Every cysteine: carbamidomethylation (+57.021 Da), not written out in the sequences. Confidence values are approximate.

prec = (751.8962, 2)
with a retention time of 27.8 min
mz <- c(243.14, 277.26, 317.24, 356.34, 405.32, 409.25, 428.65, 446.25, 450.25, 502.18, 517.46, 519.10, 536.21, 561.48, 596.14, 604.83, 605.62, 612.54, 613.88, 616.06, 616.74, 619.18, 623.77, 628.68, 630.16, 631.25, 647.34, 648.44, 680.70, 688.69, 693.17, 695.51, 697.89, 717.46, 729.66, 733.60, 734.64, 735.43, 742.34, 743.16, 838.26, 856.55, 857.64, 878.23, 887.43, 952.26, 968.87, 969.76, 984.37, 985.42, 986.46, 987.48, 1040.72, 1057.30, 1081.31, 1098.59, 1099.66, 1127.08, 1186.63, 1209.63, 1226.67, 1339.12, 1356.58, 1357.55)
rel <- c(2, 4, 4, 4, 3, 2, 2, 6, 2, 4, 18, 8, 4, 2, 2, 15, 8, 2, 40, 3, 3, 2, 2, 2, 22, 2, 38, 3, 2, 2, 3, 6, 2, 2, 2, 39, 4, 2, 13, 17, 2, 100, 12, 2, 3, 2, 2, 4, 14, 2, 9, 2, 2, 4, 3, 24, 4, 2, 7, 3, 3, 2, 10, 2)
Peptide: IYQNQPE(+14.02)VAEGIK
Confidence: probable
Close rivals: none close
Calculated monoisotopic mass: 1501.7777 Da
Precursor error: +0.1 ppm
Measured neutral mass: 1501.778 Da
Ions assigned:
b2: 277.26
y3: 317.24
b3: 405.32
y4: 446.25
b4-NH3: 502.18
y5: 517.46
b4: 519.10
y11-H2O++: 604.83
y11++: 613.88
b5-NH3: 630.16
b5-NH3 13C: 631.25
b5: 647.34
b5 13C: 648.44
y12++: 695.51
y7-NH3: 742.34
p-H2O++: 743.16
y8: 856.55
y8 13C: 857.64
b7: 887.43
y9: 984.37
y9 13C: 985.42
b8: 986.46
b8 13C: 987.48
y10: 1098.59
y10 13C: 1099.66
b10: 1186.63
y11-NH3: 1209.63
b12: 1356.58
b12 13C: 1357.55

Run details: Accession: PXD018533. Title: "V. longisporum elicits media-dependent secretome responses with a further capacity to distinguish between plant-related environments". organism=Verticillium longisporum. Conditions of this sample: strain: Vl43; material: culture supernatant (exoproteome); medium: simulated xylem medium; time: 4 days in test medium after 4 days pre-culture. Enzyme used for proteolysis: trypsin. Instrument = LTQ Orbitrap Velos; fragmentation = CID. Fragment m/z values are accurate only to about 0.5.